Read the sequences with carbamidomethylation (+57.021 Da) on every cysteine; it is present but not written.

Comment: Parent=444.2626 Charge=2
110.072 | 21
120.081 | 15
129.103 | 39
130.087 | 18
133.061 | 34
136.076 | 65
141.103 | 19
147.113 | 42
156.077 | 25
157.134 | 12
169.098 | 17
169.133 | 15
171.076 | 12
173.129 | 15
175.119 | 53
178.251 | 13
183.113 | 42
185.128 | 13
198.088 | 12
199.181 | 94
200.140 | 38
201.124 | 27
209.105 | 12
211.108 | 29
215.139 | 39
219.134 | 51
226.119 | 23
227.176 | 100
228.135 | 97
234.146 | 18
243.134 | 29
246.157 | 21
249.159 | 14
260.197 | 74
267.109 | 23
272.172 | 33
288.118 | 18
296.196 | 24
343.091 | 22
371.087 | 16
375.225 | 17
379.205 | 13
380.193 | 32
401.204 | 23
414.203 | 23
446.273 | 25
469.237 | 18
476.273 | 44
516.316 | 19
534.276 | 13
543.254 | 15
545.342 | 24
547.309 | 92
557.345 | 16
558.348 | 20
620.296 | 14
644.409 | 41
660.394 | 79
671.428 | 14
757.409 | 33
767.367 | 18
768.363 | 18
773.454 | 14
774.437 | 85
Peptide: INIATDLK
Probability correct: 0.99
Modifications: none | Calculated mass: 886.5124 Da | Error: -2.0 ppm | Intensity explained: 37% | Bond coverage: 7 of 7 | Order taken from the database: none
Fragment annotation: 129.103 -> y1-H2O; 130.087 -> y1-NH3; 147.113 -> y1; 200.140 -> a2; 211.108 -> b2-NH3; 228.135 -> b2; 260.197 -> y2; 288.118 -> internal-ATD; 375.225 -> y3; 379.205 -> y7-NH3++; 401.204 -> internal-IATD; 476.273 -> y4; 547.309 -> y5; 660.394 -> y6; 757.409 -> y7-NH3; 774.437 -> y7

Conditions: Source species: Moorella thermoacetica ATCC 39073. Experimental condition: strain: ATCC 39073. The proteins underwent trypsin digestion. Note that the data were acquired on Orbitrap Fusion Lumos with HCD fragmentation.